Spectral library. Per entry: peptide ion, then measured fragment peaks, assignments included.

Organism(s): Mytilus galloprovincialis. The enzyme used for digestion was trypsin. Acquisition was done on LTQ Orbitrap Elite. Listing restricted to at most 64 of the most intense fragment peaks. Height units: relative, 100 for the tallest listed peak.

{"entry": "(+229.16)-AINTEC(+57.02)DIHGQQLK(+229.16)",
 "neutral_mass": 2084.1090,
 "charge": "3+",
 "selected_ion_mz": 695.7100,
 "mz_array": [109.748, 110.071, 133.044, 136.076, 166.062, 167.093, 195.088, 230.170, 251.248, 253.241, 253.255, 255.261, 257.255, 259.274, 273.213, 297.120, 301.207, 323.148, 338.200, 376.275, 414.292, 444.452, 451.207, 489.359, 500.339, 528.334, 543.871, 600.392, 609.149, 617.419, 629.380, 661.853, 721.369, 730.430, 745.478, 758.424, 801.494, 802.499, 811.398, 910.621, 918.461, 933.477, 939.557, 940.889, 961.500, 974.188, 988.536, 989.251, 1025.444, 1032.474, 1033.481, 1118.572, 1146.566, 1168.582, 1170.589, 1171.581, 1231.714, 1309.341, 1433.017, 1434.762, 1443.300, 1482.193, 1548.694, 1598.794],
 "intensity_array": [2, 43, 6, 3, 2, 4, 7, 25, 34, 31, 3, 29, 49, 42, 3, 3, 8, 3, 2, 13, 6, 2, 2, 9, 3, 12, 2, 4, 2, 8, 12, 3, 5, 4, 10, 15, 5, 42, 3, 2, 3, 2, 9, 4, 3, 2, 3, 4, 3, 5, 100, 5, 13, 16, 5, 6, 3, 3, 3, 3, 4, 3, 3, 3],
 "ann": ["", "imm(H)", "imm(C(cam))", "", "", "internal-HG-CO", "internal-HG", "intact tag", "", "", "", "", "", "", "a1", "", "b1", "internal-HGQ", "", "y1", "b2", "", "internal-HGQQ", "y2", "a3", "b3", "", "y3-NH3", "", "y3", "b4", "", "", "a5", "y4", "b5", "", "y5", "", "", "b6", "", "y6", "", "", "", "", "", "", "", "b7", "a8", "b8", "", "", "", "", "", "", "", "", "", "", ""]}
Assignment confidence: secure, 99%

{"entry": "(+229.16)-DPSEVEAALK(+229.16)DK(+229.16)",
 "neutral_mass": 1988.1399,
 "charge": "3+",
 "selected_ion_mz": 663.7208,
 "mz_array": [102.055, 110.071, 120.081, 132.142, 139.086, 158.136, 159.092, 175.119, 188.160, 230.170, 253.241, 255.248, 257.255, 261.269, 273.213, 301.195, 314.135, 343.256, 345.197, 359.212, 376.276, 413.202, 413.237, 442.251, 480.312, 491.304, 529.283, 607.294, 647.335, 658.321, 679.409, 705.233, 712.118, 718.361, 730.443, 732.382, 757.395, 865.546, 886.433, 894.142, 914.495, 915.536, 918.014, 919.487, 946.595, 957.469, 1019.836, 1032.680, 1103.717, 1134.771, 1222.954, 1231.570, 1232.751, 1241.499, 1269.679, 1313.694, 1328.385, 1369.631, 1392.826, 1470.845, 1487.832, 1490.826, 1602.845, 1674.872],
 "intensity_array": [6, 12, 8, 4, 3, 3, 4, 6, 6, 47, 77, 7, 89, 100, 7, 12, 4, 3, 36, 4, 28, 3, 3, 4, 4, 6, 4, 3, 5, 11, 4, 3, 3, 5, 3, 3, 3, 3, 8, 3, 4, 5, 4, 3, 3, 8, 4, 10, 3, 4, 4, 5, 4, 4, 7, 4, 4, 4, 5, 4, 16, 4, 5, 24],
 "ann": ["imm(E)", "", "", "", "", "", "", "", "", "intact tag", "", "", "", "", "", "", "", "", "b1", "", "y1", "", "", "b2", "", "y2", "b3", "", "", "b4", "", "", "", "", "", "", "b5", "", "b6", "", "", "", "", "", "", "b7", "", "y5", "y6", "", "", "", "y7", "", "", "", "", "", "", "", "", "", "", ""]}
Assignment confidence: secure, 99%

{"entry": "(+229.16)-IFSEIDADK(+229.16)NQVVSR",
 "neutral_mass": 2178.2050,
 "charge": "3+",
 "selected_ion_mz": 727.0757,
 "mz_array": [110.071, 120.081, 158.130, 175.119, 188.159, 230.170, 245.124, 248.180, 253.241, 255.260, 259.275, 315.259, 343.254, 351.310, 376.275, 460.285, 490.321, 510.393, 577.354, 588.342, 672.334, 678.397, 702.387, 706.397, 819.480, 862.464, 902.511, 905.517, 921.521, 934.506, 958.529, 1020.559, 1059.650, 1081.633, 1088.573, 1090.591, 1120.573, 1121.563, 1194.880, 1230.617, 1246.701, 1250.170, 1294.708, 1296.725, 1307.507, 1343.714, 1360.736, 1445.448, 1532.295, 1535.766, 1607.748, 1662.830, 1679.816, 1680.831, 1689.878, 1794.927, 1835.965, 1845.915, 1847.925, 1862.948, 1865.939, 1870.954, 1890.285, 1933.543],
 "intensity_array": [5, 9, 3, 14, 8, 75, 5, 5, 74, 87, 100, 16, 21, 5, 8, 3, 6, 4, 4, 4, 4, 7, 5, 33, 7, 4, 12, 5, 6, 24, 3, 3, 7, 4, 10, 7, 15, 10, 4, 4, 3, 4, 17, 5, 4, 4, 4, 4, 4, 4, 4, 5, 8, 12, 8, 6, 5, 5, 5, 12, 25, 7, 5, 5],
 "ann": ["", "imm(F)", "", "y1", "", "intact tag", "y2-NH3", "", "", "", "", "a1", "b1", "", "", "y4", "b2", "", "b3", "y5", "", "a4", "y6", "b4", "b5", "", "", "", "", "b6", "", "", "y7", "", "", "", "b8", "", "", "", "", "", "", "", "", "y10-NH3", "y10", "", "", "", "", "", "", "", "y13", "", "", "", "", "", "", "", "", ""]}
Assignment confidence: secure, 99%

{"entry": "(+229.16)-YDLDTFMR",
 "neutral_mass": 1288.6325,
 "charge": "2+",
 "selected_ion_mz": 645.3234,
 "mz_array": [104.053, 120.081, 136.076, 144.125, 158.093, 159.076, 174.070, 175.119, 201.124, 221.129, 230.170, 253.241, 255.249, 255.261, 259.274, 272.919, 289.132, 316.473, 323.193, 365.238, 376.277, 401.093, 401.204, 427.477, 453.230, 500.265, 508.259, 510.249, 521.735, 545.073, 547.236, 551.677, 554.275, 569.681, 587.178, 589.216, 590.327, 621.344, 662.342, 677.318, 736.371, 741.927, 747.195, 747.888, 757.774, 759.656, 778.031, 782.387, 790.401, 807.173, 809.425, 819.406, 837.415, 889.468, 956.493, 1018.512, 1075.601, 1131.515, 1132.511, 1183.899, 1198.174, 1213.959, 1215.361, 1302.438],
 "intensity_array": [14, 31, 13, 6, 10, 7, 6, 57, 8, 10, 50, 45, 10, 100, 91, 5, 21, 6, 8, 8, 9, 7, 6, 6, 12, 10, 22, 7, 6, 7, 8, 7, 47, 6, 6, 6, 7, 14, 7, 12, 81, 7, 8, 7, 7, 9, 7, 49, 13, 7, 12, 16, 29, 31, 14, 38, 9, 11, 78, 10, 9, 9, 10, 9],
 "ann": ["imm(M)", "imm(F)", "imm(Y)", "", "y1-NH3", "", "", "y1", "", "", "intact tag", "", "", "", "", "", "y2-NH3", "", "", "a1", "", "", "", "", "y3", "", "b2", "", "", "", "", "", "y4", "", "", "", "", "b3", "", "", "b4", "", "", "", "", "", "", "y6", "", "", "a5", "b5-H2O", "b5", "", "", "", "", "", "", "", "", "", "", ""]}
Assignment confidence: probable, 95%

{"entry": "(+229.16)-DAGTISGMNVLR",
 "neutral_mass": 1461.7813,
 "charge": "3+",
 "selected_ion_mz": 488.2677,
 "mz_array": [104.051, 110.071, 113.071, 175.119, 185.164, 186.123, 214.119, 219.504, 230.170, 246.091, 251.247, 255.260, 259.274, 271.176, 288.203, 303.112, 320.995, 336.255, 345.121, 345.197, 375.019, 388.238, 390.144, 416.234, 423.403, 433.284, 434.102, 451.357, 461.218, 467.261, 473.255, 484.287, 501.314, 505.925, 512.477, 522.424, 530.278, 546.307, 556.292, 574.303, 593.981, 632.356, 659.391, 661.102, 687.387, 689.374, 762.031, 776.407, 831.441, 841.742, 858.726, 862.205, 889.487, 897.008, 901.600, 914.326, 947.606, 953.918, 962.026, 973.511, 1032.364, 1148.459, 1416.172, 1457.429],
 "intensity_array": [8, 4, 7, 22, 3, 4, 4, 3, 4, 5, 8, 7, 9, 10, 5, 5, 3, 3, 3, 14, 3, 10, 7, 18, 3, 3, 3, 3, 4, 3, 53, 4, 23, 3, 3, 3, 10, 57, 30, 100, 3, 9, 5, 3, 7, 35, 4, 94, 9, 4, 3, 4, 10, 4, 4, 4, 4, 4, 5, 5, 4, 4, 5, 6],
 "ann": ["imm(M)", "", "", "y1", "", "internal-NV-CO", "internal-NV", "", "intact tag", "internal-MN", "", "", "", "y2-NH3", "y2", "internal-GMN", "", "", "", "b1", "", "a2", "internal-SGMN", "b2", "", "", "", "", "", "", "b3", "y4-NH3", "y4", "", "", "", "", "a4", "b4-H2O", "b4", "", "y5", "a5", "", "b5", "y6", "", "y7", "b7", "", "", "", "y8", "", "", "", "", "", "", "y9-NH3", "", "", "", ""]}
Assignment confidence: secure, 99%